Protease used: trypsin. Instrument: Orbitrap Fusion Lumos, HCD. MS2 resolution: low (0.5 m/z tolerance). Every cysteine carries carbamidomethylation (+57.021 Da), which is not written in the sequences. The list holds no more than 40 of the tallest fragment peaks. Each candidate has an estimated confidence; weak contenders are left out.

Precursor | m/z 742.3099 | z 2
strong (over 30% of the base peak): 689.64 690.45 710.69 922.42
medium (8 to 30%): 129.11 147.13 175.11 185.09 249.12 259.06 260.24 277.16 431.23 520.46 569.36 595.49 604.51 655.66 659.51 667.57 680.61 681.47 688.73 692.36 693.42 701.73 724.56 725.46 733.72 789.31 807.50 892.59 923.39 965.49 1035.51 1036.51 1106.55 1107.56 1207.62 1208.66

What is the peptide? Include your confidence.
M(+15.99)ETALDDCNRDK
Assignment confidence: 0.99
Not ruled out: none

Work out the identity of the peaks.
- y1, 147.13
- y5, 692.36
- y6, 807.50
- y7, 922.42
- y8, 1035.51
- y9, 1106.55
- y10, 1207.62
- y10++, 604.51
- b2, 277.16
- y1-H2O, 129.11
- y10-H2O++, 595.49
- b2-H2O, 259.06
- b4-H2O, 431.23
- a2, 249.12
- y5 isotope, 693.42
- y7 isotope, 923.39
- y8 isotope, 1036.51
- y9 isotope, 1107.56
- y10 isotope, 1208.66

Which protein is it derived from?
Uncharacterized protein (A0A913WWE5), residues 2667 to 2678.

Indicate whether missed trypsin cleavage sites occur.
Missed sites: 1, after R10.